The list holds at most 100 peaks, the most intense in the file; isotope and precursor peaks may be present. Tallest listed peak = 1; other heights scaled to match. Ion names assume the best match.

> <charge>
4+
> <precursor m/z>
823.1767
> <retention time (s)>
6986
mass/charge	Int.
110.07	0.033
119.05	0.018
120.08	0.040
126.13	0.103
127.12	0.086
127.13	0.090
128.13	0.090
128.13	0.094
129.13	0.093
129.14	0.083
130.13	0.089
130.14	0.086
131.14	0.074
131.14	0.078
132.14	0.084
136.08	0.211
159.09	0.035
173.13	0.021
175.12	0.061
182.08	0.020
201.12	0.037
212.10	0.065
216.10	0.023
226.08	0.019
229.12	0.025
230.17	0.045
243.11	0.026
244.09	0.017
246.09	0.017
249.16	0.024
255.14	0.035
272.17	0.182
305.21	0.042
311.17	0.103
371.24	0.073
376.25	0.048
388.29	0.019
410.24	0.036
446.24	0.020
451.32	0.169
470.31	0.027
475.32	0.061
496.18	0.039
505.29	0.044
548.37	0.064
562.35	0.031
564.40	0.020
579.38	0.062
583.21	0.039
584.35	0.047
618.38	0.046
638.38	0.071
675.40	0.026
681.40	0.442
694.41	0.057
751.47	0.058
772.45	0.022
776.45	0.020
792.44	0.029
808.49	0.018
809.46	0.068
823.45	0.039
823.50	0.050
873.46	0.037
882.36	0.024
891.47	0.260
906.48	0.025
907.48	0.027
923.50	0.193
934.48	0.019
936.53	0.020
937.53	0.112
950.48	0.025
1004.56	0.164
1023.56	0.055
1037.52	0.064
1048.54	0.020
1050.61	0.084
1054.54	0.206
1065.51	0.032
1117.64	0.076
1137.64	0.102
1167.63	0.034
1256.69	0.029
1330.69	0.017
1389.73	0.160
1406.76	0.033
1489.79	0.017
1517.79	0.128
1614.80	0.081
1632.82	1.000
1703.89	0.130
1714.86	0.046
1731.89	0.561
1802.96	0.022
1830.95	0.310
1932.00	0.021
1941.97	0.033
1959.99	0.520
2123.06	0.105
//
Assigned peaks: y1 (175.12) | y2 (272.17) | y3 (371.24) | y4 (470.31) | y5 (584.35) | y6 (681.40) | y7 (809.46) | y8 (923.50) | y9 (1054.54) | y10 (1167.63) | y11 (1330.69) | b1 (376.25) | b2 (475.32) | b3 (638.38) | b4 (751.47) | b5 (808.49) | b6 (937.53) | b7 (1050.61) | b8 (1137.64) | b10 (1389.73) | b11 (1517.79) | b12 (1632.82) | b13 (1731.89) | b14 (1830.95) | b15 (1959.99) | b16 (2123.06) | y2-NH3 (255.14) | y7-NH3 (792.44) | y8-NH3 (906.48) | y9-NH3 (1037.52) | b9-H2O (1256.69) | b12-H2O (1614.80) | b13-NH3 (1714.86) | b15-H2O (1941.97) | a11 (1489.79) | a13 (1703.89) | a14 (1802.96) | a15 (1932.00) | LS-CO internal (173.13) | LS internal (201.12) | PN internal (212.10) | DQ-CO internal (216.10) | VE internal (229.12) | NQ internal (243.11) | DQ internal (244.09) | MN internal (246.09) | PNV internal (311.17) | PNVV internal (410.24) | HDQD internal (496.18) | Imm-H (110.07) | Imm-Y (136.08) | tag ion (305.21) | tag reporter (126.13) | tag reporter (127.12) | tag reporter (127.13) | tag reporter (128.13) | tag reporter (128.13) | tag reporter (129.13) | tag reporter (129.14) | tag reporter (130.13) | tag reporter (130.14) | tag reporter (131.14) | tag reporter (131.14) | tag reporter (132.14) | y8-NH3 13C (907.48)
Top candidate: [TMTpro]-AVYLGELSHDQDVVEYIMNQPNVVPR, 99%
Molecular formula: C140[13C]7H230N36[15N]2O45S
Mass error: +0.1 ppm
Cleavages seen: 24 of 25
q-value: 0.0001
Source protein: UDP-glucose:glycoprotein glucosyltransferase 1 (Uggt1, Q6P5E4)
Observed mass: 3288.678 Da
Order not fixed by the main ion series: H9-D10
Probably mixed in: [TMTpro]-AELGTDLLSQLSLEDQK[TMTpro], 3+, precursor 823.46. Ions: y1 (451.32) | b2 (505.29) | y2 (579.38) | b3 (618.38) | b4 (675.40) | y3 (694.41) | b5 (776.45) | y4 (823.45) | b6 (891.47) | y5 (936.53) | b7 (1004.56) | y6 (1023.56) | b8 (1117.64)

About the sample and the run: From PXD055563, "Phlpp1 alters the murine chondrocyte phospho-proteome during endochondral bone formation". Sample: Mus musculus. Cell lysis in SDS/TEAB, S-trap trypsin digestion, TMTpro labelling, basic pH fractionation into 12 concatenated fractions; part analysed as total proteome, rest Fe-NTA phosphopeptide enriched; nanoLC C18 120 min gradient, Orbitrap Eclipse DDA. Sample conditions: material: chondrocytes; extract: total protein (unenriched); fraction: 04. Digested with trypsin.